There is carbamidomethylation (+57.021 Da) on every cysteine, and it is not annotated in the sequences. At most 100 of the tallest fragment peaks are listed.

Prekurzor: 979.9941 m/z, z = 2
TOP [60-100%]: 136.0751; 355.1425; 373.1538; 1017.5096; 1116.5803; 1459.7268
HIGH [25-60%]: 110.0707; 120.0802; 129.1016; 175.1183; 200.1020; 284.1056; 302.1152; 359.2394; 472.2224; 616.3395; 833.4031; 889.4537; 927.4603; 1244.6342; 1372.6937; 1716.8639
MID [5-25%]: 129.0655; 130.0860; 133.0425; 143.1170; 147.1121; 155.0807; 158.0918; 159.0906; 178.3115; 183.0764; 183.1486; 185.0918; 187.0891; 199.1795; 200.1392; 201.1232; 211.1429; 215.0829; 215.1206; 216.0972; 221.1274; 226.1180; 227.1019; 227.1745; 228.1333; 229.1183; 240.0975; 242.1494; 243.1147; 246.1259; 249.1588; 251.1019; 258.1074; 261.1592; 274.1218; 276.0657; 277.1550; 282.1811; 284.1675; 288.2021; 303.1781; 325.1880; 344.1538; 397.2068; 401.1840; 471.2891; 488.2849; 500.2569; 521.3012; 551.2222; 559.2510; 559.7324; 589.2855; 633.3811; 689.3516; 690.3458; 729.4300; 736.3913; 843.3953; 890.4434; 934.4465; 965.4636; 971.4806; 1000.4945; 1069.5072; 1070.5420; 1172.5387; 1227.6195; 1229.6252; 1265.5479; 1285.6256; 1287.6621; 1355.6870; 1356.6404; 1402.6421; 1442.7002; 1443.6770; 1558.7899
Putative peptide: M[Oxidation]LS[Dehydrated]AVSQQVQCIQEALR - 0.35
Measured neutral mass: 1957.974 Da
Peak labels:
mz,ion
175.1183,y1
288.2021,y2
359.2394,y3
488.2849,y4
616.3395,y5
729.4300,y6
889.4537,y7
1017.5096,y8
1116.5803,y9
1244.6342,y10
1372.6937,y11
1459.7268,y12
1558.7899,y13
401.1840,b4
500.2569,b5
843.3953,b8
158.0918,y1-NH3
1000.4945,y8-NH3
1227.6195,y10-NH3
1442.7002,y12-NH3
243.1147,b2-H2O
971.4806,precursor-NH3(2+)
344.1538,int(SQQ)
133.0425,imm(C(cam))

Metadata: The analysed material came from Homo sapiens. The sample: strain: HEK293T; material: cells; genotype: control vector; treatment: control (empty vector); extract: anti-Flag immunoprecipitation. The enzyme used for digestion was trypsin. Spectra were recorded on Orbitrap Fusion Lumos using HCD fragmentation.